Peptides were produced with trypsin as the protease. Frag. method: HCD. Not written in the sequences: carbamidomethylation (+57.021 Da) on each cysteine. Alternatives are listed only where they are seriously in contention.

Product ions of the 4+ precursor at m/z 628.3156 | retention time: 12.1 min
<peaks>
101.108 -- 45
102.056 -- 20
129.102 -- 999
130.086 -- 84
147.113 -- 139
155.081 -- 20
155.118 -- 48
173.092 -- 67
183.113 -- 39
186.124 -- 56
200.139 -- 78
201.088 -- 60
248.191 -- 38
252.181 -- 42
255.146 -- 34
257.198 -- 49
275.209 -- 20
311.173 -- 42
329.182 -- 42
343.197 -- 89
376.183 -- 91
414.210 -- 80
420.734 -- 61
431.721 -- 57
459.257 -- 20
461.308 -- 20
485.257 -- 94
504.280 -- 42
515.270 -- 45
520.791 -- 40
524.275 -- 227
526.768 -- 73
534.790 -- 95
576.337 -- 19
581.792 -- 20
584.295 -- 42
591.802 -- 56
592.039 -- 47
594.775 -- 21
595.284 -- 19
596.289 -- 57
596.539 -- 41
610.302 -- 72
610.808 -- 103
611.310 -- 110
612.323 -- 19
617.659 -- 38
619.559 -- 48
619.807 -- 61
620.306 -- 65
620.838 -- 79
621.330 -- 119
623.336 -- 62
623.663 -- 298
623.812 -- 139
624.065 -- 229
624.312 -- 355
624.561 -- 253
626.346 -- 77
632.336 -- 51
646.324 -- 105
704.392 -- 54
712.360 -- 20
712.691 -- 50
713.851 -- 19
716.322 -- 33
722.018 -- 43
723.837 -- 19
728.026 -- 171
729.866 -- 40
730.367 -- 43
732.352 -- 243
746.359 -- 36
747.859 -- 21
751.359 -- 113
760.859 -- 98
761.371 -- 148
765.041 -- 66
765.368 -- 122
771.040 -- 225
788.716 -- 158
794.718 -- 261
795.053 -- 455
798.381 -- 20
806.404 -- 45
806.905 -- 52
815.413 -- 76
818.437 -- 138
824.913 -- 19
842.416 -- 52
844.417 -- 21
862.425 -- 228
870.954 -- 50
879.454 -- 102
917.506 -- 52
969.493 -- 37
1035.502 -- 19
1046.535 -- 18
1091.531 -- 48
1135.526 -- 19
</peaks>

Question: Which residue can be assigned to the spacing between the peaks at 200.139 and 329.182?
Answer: Delta = 129.043; match: glutamate (E) (residue mass 129.043).

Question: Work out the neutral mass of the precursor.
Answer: Subtract 1.00728 from the m/z and multiply the result by 4: 2509.233 Da.

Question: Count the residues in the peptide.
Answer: Residue count: 28.

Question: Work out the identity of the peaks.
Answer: 147.11 y1 +K | 376.18 y4 +GGD | 504.28 y5 +K | 632.34 y6 +Q | 761.37 y7 +E | 862.43 y8 +T | 431.72 y8++ | 524.28 y10++ +GK | 581.79 y11++ +D | 610.30 y12++ +G | 729.87 y15++ +PAA | 842.42 y18++ +PGA | 1091.53 y25++ | 728.03 y25+++ | 771.04 y26+++ +E | 794.72 y27+++ +A | 200.14 b2 +KA | 329.18 b3 +E | 414.21 b10++ | 526.77 b13++ +PGA | 610.81 b15++ +PA | 646.32 b16++ +A | 732.35 b18++ +GD | 760.86 b19++ +G | 824.91 b20++ +K | 712.36 b24+++ | 788.72 b27+++ +GGD | 129.10 y1-H2O | 130.09 y1-NH3 | 844.42 y8-H2O | 515.27 y10-H2O++ | 183.11 b2-NH3 | 311.17 b3-H2O | 596.29 b8-H2O | 1035.50 b13-NH3 | 723.84 b18-NH3++ | 101.11 a1 | 623.81 precursor-H2O++++ | 624.07 precursor-NH3++++ | 155.08 internal PG | 173.09 internal AE-CO | 186.12 internal GK | 201.09 internal AE | 102.06 imm(E) | 611.31 b15++ 13C | 624.31 precursor-NH3++++ 13C | 624.56 precursor-NH3++++ 13C2 | 730.37 y15++ 13C | 795.05 y27+++ 13C

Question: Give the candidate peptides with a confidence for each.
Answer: KAEGGGGGGRPGAPAAGDGKTEQKGGDK (prob. 0.99)

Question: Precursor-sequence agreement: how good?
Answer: That is an error of +2.5 ppm, since the calculated m/z is 628.3140.